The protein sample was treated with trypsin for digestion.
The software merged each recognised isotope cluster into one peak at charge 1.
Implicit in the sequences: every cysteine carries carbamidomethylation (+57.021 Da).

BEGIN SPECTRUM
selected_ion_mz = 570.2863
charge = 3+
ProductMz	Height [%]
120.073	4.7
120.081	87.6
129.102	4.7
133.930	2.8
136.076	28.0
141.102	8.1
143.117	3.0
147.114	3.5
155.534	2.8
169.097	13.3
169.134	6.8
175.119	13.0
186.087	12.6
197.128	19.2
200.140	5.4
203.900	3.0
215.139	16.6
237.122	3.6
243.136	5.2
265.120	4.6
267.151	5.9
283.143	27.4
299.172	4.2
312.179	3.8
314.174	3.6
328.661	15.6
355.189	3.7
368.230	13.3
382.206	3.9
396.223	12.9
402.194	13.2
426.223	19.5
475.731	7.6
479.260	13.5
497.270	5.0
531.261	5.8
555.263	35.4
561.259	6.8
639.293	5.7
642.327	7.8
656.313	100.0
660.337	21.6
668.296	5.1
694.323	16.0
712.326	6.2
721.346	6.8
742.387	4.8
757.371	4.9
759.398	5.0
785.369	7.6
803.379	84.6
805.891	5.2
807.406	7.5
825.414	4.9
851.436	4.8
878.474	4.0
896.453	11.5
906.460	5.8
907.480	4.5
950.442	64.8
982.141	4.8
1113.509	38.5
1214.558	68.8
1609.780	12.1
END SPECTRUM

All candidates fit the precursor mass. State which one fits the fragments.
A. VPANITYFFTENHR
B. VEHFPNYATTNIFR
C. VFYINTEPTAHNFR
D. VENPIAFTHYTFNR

Answer: A

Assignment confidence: 99%
Explained peaks: 120.08 -> immonium F; 136.08 -> immonium Y; 141.10 -> int PA-CO; 169.10 -> int PA; 169.13 -> a2; 175.12 -> y1; 186.09 -> int AN; 197.13 -> b2; 215.14 -> int IT; 237.12 -> int TY-CO; 265.12 -> int TY; 299.17 -> int ANI; 312.18 -> y2; 328.66 -> y5++; 382.21 -> b4; 396.22 -> int PANI; 402.19 -> y6++; 426.22 -> y3; 475.73 -> y7++; 497.27 -> int PANIT; 555.26 -> y4; 639.29 -> y5-NH3; 656.31 -> y5; 660.34 -> int PANITY; 721.35 -> y11++; 742.39 -> b7-NH3; 759.40 -> b7; 785.37 -> y6-H2O; 803.38 -> y6; 878.47 -> a8; 906.46 -> b8; 950.44 -> y7; 1113.51 -> y8; 1214.56 -> y9; 1609.78 -> y13